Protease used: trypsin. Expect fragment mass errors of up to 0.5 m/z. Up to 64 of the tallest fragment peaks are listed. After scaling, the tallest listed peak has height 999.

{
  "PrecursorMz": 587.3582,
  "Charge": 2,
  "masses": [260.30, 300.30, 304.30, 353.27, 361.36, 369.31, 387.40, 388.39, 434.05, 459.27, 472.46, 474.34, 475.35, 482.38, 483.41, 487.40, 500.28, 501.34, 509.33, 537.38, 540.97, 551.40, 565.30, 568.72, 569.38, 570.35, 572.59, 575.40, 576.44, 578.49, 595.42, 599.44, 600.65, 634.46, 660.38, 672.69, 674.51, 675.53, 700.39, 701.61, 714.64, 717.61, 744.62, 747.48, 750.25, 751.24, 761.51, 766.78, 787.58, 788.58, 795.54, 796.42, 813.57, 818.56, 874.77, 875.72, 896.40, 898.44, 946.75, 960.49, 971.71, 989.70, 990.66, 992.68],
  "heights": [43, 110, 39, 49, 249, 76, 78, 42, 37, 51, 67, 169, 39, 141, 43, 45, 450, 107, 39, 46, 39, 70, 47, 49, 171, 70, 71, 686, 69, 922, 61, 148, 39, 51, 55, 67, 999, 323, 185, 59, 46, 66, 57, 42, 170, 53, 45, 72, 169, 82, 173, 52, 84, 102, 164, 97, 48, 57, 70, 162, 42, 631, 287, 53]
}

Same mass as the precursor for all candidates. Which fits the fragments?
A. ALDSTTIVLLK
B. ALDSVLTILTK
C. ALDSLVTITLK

C fits best.

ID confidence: confident, 99%
What each peak is:
* 260.30 = y2
* 300.30 = b3
* 361.36 = y3
* 369.31 = b4-H2O
* 387.40 = b4
* 474.34 = y4
* 475.35 = y4 iso1
* 482.38 = b5-H2O
* 483.41 = b5-H2O iso1
* 500.28 = b5
* 501.34 = b5 iso1
* 575.40 = y5
* 576.44 = y5 iso1
* 578.49 = p-H2O²⁺
* 599.44 = b6
* 674.51 = y6
* 675.53 = y6 iso1
* 700.39 = b7
* 787.58 = y7
* 788.58 = y7 iso1
* 795.54 = b8-H2O
* 796.42 = b8-H2O iso1
* 813.57 = b8
* 874.77 = y8
* 875.72 = y8 iso1
* 971.71 = y9-H2O
* 989.70 = y9
* 990.66 = y9 iso1